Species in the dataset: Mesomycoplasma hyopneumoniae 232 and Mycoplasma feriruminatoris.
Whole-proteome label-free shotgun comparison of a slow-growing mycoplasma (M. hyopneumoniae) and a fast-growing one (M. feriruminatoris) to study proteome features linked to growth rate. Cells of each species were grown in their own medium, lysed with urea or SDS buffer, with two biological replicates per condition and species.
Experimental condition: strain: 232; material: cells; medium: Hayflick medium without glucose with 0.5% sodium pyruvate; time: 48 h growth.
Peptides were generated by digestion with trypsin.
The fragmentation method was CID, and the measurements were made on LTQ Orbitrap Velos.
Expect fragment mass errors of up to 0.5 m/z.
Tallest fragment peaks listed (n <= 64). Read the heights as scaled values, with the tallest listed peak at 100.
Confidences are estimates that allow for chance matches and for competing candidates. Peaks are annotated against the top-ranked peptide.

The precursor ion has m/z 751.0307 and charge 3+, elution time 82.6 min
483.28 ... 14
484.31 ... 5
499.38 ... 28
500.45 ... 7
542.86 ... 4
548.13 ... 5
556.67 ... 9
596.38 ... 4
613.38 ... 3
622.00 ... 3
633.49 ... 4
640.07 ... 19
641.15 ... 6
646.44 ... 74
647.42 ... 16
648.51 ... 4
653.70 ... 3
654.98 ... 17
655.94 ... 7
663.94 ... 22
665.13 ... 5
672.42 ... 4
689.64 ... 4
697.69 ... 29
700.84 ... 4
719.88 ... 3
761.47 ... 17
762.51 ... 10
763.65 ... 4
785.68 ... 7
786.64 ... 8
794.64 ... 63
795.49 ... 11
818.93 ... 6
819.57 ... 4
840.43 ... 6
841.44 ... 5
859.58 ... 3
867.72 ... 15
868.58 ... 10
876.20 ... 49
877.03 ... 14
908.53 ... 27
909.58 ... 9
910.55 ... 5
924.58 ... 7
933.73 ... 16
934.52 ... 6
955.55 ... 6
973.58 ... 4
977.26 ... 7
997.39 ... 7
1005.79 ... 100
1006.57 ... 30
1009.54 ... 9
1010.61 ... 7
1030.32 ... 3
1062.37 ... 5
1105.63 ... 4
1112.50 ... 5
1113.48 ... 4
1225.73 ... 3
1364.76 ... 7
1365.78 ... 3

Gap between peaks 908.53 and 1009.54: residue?
The residue matching the gap of 101.01 is threonine (T), residue mass 101.05.

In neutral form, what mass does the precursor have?
That works out to 2250.070 Da: (m/z − 1.00728) × 3.

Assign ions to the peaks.
499.38 y4 | 646.44 y5 +F | 761.47 y6 +D | 908.53 y7 +F | 1009.54 y8 +T | 640.07 y10(2+) +RL | 697.69 y11(2+) +D | 818.93 y13(2+) +NE | 876.20 y14(2+) +N | 933.73 y15(2+) +D | 977.26 y16(2+) +S | 1005.79 y17(2+) +G | 622.00 b11(2+) | 672.42 b12(2+) +T | 1105.63 y9-NH3 | 483.28 b5-H2O | 840.43 b8-H2O | 1112.50 b10-NH3 | 794.64 b14-H2O(2+) | 500.45 y4+i | 647.42 y5+i | 762.51 y6+i | 909.58 y7+i | 1010.61 y8+i | 1113.48 b10-NH3+i

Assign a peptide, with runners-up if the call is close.
QLGSDNNEDRLTFDFPLNR (99%)

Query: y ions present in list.
y4, y5, y6, y7, y8, y10, y11, y13, y14, y15, y16 and y17.

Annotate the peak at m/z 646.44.
The ion y5 gives the peak at m/z 646.44; it corresponds to the last 5 residues (FPLNR), charge 1+.

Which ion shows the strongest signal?
m/z 1005.79 = y17(2+); the last 17 residues (GSDNNEDRLTFDFPLNR), charge 2+.